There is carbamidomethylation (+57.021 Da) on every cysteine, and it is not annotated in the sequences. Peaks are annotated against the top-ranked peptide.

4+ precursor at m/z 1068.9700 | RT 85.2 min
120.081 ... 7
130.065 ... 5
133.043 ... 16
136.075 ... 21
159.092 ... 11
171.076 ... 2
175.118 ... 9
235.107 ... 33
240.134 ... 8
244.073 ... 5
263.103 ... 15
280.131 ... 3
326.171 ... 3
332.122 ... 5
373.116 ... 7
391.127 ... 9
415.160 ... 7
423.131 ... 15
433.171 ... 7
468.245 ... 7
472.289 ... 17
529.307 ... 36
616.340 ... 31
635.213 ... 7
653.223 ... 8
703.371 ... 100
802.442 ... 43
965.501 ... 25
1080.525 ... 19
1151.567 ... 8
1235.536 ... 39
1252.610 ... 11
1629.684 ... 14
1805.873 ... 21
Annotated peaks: 175.118: y1 | 472.289: y4 | 529.307: y5 | 616.340: y6 | 703.371: y7 | 802.442: y8 | 965.501: y9 | 1080.525: y10 | 1151.567: y11 | 1252.610: y12 | 1805.873: y17 | 263.103: b2 | 423.131: b3 | 653.223: b5 | 635.213: b5-H2O | 235.107: a2 | 240.134: int. PAA | 326.171: int. PVE | 373.116: int. CTE-H2O | 391.127: int. CTE | 468.245: int. PAALD | 120.081: imm F | 133.043: imm C(cam) | 136.075: imm Y | 159.092: imm W
ID: DFCTEWPAALDSDEKCEEHFPVEIDTADYVSSGPSIR
Estimated probability: 90%
Mods: only the fixed ones; Elemental formula: C185H270N46O67S2; Precursor error: -1.6 ppm; Cleavages seen: 14 of 36; From protein: Small ribosomal subunit protein mS35 (Mrps35, Q8BJZ4); Position in protein: 125-161; Measured neutral mass: 4271.851 Da; Order not fixed by the main ion series: D1-F2, T4-E5, W6-F20, P21-D25, P34-I36

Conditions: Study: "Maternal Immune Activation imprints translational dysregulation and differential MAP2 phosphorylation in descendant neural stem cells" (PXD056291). The biological material was derived from Mus musculus. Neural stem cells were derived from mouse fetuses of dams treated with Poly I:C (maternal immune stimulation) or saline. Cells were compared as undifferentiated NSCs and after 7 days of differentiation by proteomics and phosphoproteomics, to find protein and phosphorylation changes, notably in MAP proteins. The sample: material: neural stem cell line from fetal forebrain. Protease for the digest: trypsin. Acquisition instrument: Q Exactive.